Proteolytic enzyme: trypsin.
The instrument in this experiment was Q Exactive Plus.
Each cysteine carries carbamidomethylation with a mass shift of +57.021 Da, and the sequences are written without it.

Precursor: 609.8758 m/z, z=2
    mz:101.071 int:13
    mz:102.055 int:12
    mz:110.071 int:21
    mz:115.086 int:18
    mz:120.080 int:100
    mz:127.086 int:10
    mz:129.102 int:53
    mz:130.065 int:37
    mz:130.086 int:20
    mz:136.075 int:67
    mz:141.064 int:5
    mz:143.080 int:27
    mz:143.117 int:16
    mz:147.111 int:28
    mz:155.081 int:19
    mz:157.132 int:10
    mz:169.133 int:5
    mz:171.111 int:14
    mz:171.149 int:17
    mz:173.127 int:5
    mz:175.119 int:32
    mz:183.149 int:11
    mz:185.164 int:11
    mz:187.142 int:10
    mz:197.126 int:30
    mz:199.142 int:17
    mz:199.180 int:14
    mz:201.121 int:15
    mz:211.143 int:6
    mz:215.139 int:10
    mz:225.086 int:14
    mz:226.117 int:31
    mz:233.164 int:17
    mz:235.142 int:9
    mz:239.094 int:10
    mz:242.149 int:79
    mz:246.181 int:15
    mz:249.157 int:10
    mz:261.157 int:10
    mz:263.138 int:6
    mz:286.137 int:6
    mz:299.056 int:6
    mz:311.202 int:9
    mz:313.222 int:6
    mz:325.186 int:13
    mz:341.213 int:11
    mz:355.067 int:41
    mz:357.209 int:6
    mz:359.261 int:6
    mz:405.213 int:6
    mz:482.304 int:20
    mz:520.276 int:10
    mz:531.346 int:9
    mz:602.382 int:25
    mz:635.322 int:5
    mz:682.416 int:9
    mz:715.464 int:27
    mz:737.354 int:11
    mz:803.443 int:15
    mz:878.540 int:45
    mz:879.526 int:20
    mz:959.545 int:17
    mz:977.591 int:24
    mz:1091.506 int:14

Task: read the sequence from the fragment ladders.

Given a precursor m/z of 609.8758 and a charge of 2+, the neutral mass equals 1217.737 Da.

y series, C-terminal residue first, counted from water plus a proton (19.018):
y1 147.111: +128.093 = K
y2 246.181: +99.070 = V
y3 359.261: +113.080 = L/I
y5 531.346: +172.085 = a gap, perhaps A + T
y6 602.382: +71.036 = A
y7 715.464: +113.082 = L/I
y8 878.540: +163.076 = Y
y9 977.591: +99.051 = V
Remaining mass between the last y ion and MH+: 241.15 = a gap, perhaps L/I + Q

b ladder from the N-terminus, baseline proton = 1.007:
b2 143.080: +142.073 = maybe A + A
b3 242.149: +99.069 = V
b4 341.213: +99.064 = V

Together the steps give [142.073 Da]VVYLA[172.085 Da]LVK, with each open stretch written as its mass. Leu and Ile weigh the same, so both are written L.

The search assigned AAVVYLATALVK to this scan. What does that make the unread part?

142.073 Da is AA, whose residues add up to 142.074.
172.085 Da is TA, whose residues add up to 172.085.
Its calculated mass is 1217.738 Da, and the precursor gives 1217.737.

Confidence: high, 99%
Fragment assignments: 115.086 -> a2; 129.102 -> y1-H2O; 130.086 -> y1-NH3; 136.075 -> imm(Y); 143.080 -> b2; 147.111 -> y1; 242.149 -> b3; 246.181 -> y2; 313.222 -> a4; 341.213 -> b4; 357.209 -> internal LATA; 359.261 -> y3; 531.346 -> y5; 602.382 -> y6; 715.464 -> y7; 878.540 -> y8; 977.591 -> y9